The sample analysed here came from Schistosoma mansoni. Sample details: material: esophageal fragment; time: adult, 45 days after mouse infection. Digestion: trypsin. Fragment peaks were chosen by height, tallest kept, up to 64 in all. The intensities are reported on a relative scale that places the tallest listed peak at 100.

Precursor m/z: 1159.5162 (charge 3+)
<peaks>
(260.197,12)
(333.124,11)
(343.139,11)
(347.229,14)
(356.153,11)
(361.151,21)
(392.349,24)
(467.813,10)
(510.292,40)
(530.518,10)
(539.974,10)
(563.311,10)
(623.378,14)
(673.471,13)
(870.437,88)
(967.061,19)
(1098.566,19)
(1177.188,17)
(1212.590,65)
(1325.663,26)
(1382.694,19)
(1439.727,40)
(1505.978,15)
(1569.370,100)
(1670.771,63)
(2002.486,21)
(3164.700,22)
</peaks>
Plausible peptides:
1. SSWVM(ox)TC(cam)AYSPSGNYVAC(cam)GGLDNIC(cam)SIYSLK, probability 90%
Modifications: oxidation on M5, carbamidomethylation on C7, carbamidomethylation on C18 and carbamidomethylation on C25; Calculated mass: 3475.5193 Da; Explained intensity: 59%; Bond coverage: 11 of 30; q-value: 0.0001; Protein: Guanine nucleotide-binding protein subunit beta (G4VA12); Position in protein: 97-127; Organism: Schistosoma mansoni; Precursor neutral mass: 3475.527 Da; Order not shown by the fragments: S1-W3, V4-V16, A17-C18, D22-I24, C25-S26, L30-K31
Labelled peaks:
y2: 260.197
internal-TC(cam)A: 333.124
b3-H2O: 343.139
y3: 347.229
b3: 361.151
y4: 510.292
y5: 623.378
y7: 870.437
y10: 1212.590
y11: 1325.663
y12: 1382.694
y13: 1439.727
y15: 1670.771